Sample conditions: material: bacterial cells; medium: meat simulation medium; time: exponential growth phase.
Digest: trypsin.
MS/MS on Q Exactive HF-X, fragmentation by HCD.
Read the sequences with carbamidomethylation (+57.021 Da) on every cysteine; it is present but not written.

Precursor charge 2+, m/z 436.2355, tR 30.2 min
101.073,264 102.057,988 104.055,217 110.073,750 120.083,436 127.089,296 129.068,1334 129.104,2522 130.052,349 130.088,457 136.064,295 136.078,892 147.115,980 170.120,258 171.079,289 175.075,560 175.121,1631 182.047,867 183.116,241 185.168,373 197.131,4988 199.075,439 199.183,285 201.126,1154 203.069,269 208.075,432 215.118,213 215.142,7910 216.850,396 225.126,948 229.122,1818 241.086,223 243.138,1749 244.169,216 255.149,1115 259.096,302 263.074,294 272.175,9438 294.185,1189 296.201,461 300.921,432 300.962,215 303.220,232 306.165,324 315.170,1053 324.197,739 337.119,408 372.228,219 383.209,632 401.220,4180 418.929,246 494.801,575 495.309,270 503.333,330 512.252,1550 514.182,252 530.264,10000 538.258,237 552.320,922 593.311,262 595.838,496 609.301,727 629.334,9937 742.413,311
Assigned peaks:
175.12 → y1
272.18 → y2
401.22 → y3
530.26 → y4
629.33 → y5
315.17 → y5++
742.41 → y6
243.14 → b2
255.15 → y2-NH3
383.21 → y3-H2O
512.25 → y4-H2O
306.17 → y5-H2O++
225.13 → b2-H2O
324.20 → b3-H2O
102.06 → a1
215.14 → a2
201.13 → internal VE-CO
229.12 → internal VE
241.09 → internal EE-H2O
259.10 → internal EE
Assignment: EIVEEPR - 99%
Measured neutral mass: 870.456 Da